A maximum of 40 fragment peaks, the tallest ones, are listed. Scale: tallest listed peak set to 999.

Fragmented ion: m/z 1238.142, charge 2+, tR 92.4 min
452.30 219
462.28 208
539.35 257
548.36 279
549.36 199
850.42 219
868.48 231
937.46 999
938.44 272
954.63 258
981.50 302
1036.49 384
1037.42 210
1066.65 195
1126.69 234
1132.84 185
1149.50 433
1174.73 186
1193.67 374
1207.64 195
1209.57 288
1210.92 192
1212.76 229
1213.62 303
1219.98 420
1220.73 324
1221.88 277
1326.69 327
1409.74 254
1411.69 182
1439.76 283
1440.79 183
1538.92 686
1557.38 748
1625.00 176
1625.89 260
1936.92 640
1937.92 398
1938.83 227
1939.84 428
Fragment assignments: y4+ (462.28) | y7+ (850.42) | y8+ (937.46) | y9+ (1036.49) | y10+ (1149.50) | y12+ (1409.74) | y14+ (1625.00) | y17+ (1936.92) | b1+ (452.30) | b2+ (539.35) | b6+ (938.44) | b7+ (1066.65) | b8+ (1213.62) | b9+ (1326.69) | b10+ (1439.76) | b11+ (1538.92) | b12+ (1625.89) | y9+ M+1 (1037.42) | b10+ M+1 (1440.79) | y17+ M+1 (1937.92)
Plausible peptides:
1. (tmtpro)-FSPNTSQFLLVSSWDTSVR (prob. 0.99)
Modifications: a TMTpro tag on the N-terminus
Chemical formula: C106[13C]7H172N26[15N]2O34
Theoretical neutral mass: 2474.2766 Da
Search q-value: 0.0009
Species: Homo sapiens
Order not shown by the fragments: P3-T5, S13-D15, T16-R19

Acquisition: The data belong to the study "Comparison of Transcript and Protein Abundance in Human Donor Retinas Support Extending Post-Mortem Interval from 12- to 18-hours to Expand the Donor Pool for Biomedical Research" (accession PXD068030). Biological source: Homo sapiens. Sample details: material: retina (macular punch inferior to fovea); mixed in multiplex: post-mortem interval 12 h and 18 h, 7 donors; fraction: high pH fraction 32% acetonitrile. Peptides were produced with trypsin as the protease. The spectra come from Orbitrap Eclipse, and fragmentation was by CID. Fragment m/z values are accurate only to about 0.5.